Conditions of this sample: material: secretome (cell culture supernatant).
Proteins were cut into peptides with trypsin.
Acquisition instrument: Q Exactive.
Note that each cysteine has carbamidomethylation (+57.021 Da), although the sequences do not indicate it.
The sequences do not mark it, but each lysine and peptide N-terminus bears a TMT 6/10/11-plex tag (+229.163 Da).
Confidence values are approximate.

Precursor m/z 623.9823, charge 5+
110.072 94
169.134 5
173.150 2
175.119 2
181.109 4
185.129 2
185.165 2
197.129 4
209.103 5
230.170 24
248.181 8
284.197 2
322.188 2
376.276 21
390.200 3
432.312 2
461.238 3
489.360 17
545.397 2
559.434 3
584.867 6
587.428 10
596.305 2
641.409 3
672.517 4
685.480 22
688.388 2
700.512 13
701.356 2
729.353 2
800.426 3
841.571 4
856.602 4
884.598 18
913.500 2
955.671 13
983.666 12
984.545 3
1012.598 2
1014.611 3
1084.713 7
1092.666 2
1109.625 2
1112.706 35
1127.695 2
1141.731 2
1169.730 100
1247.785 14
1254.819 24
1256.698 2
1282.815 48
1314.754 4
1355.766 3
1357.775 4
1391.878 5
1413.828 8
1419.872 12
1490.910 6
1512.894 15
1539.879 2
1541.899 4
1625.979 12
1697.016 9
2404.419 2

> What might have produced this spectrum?
KLPSVEGLHAIVVSDRDGVPVIK, secure

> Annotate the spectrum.
  110.072 Imm-H
  169.134 internal VP-CO
  181.109 internal HA-CO
  185.129 internal AI
  197.129 internal VP
  209.103 internal HA
  230.170 cleaved tag
  284.197 internal AIV
  322.188 internal LHA
  376.276 y1
  489.360 y2
  559.434 a1
  587.428 b1
  672.517 a2
  685.480 y4
  700.512 b2
  841.571 y6
  856.602 a4
  884.598 b4
  955.671 a5
  983.666 b5
  1084.713 a6
  1112.706 b6
  1141.731 a7
  1169.730 b7
  1254.819 a8
  1282.815 b8
  1314.754 y10
  1391.878 a9
  1413.828 y11
  1419.872 b9
  1490.910 b10
  1512.894 y12
  1625.979 y13
  1697.016 y14